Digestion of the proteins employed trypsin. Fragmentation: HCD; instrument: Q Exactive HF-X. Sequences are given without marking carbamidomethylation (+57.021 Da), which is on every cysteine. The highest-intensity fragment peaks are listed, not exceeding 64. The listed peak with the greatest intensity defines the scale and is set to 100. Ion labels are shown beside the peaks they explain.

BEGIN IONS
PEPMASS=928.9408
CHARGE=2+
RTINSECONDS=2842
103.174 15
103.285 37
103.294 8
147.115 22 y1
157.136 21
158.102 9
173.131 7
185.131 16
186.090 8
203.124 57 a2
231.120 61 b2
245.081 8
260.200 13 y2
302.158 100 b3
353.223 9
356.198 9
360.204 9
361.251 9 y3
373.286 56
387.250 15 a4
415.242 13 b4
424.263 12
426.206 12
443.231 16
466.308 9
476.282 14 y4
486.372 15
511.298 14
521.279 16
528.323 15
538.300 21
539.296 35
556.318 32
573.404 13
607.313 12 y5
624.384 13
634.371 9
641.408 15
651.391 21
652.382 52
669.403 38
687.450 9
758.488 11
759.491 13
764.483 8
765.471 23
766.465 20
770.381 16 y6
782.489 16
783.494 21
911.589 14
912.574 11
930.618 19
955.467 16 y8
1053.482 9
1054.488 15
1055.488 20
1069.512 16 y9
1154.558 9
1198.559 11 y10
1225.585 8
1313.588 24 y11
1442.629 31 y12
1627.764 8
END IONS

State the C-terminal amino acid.
K = lysine.

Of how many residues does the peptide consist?
Residues: 16.

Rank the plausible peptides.
#1 MVAIEDENGQYMDTIK | high

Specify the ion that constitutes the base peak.
The ion at m/z 302.158 is b3, corresponding to the first 3 residues (MVA), charge 1+.

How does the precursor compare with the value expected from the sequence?
Calculated m/z: 928.9239; error: +18.2 ppm.

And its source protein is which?
Nicotinate phosphoribosyltransferase (pncB, A0A2X0S6G6, Brochothrix thermosphacta), residues 335 to 350 (other genes whose proteins hold it: 1).